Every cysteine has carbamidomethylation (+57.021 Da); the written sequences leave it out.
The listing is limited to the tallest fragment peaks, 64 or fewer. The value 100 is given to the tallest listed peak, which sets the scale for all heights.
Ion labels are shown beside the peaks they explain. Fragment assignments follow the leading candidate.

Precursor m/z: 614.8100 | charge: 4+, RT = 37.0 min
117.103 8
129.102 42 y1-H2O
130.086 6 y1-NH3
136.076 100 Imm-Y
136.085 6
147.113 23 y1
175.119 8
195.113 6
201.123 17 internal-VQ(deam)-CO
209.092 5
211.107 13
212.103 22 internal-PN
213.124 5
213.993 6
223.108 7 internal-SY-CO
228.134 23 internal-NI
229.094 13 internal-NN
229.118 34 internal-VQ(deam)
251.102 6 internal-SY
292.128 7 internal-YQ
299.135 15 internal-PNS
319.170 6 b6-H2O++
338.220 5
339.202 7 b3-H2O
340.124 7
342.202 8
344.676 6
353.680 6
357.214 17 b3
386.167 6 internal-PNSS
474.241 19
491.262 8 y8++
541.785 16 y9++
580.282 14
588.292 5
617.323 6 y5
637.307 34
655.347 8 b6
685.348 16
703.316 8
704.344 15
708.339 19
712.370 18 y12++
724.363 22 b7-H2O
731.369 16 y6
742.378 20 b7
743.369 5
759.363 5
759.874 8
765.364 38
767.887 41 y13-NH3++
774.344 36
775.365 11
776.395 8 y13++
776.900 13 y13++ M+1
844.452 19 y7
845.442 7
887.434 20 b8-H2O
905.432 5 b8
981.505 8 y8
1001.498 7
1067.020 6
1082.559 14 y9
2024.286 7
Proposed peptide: KVQ(deam)PNSSYQNNITHLNNENLK
Posterior probability: 0.55
Next best: KVQPN(deam)SSYQNNITHLNNENLK, 0.40
Too few site-determining ions to place the modification firmly.
Source protein: Cyclin-dependent kinase 5 activator 1 (CDK5R1, Q15078)

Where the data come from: The sample was prepared from Homo sapiens. Proteins were subjected to digestion with trypsin. Peptide fragmentation: HCD.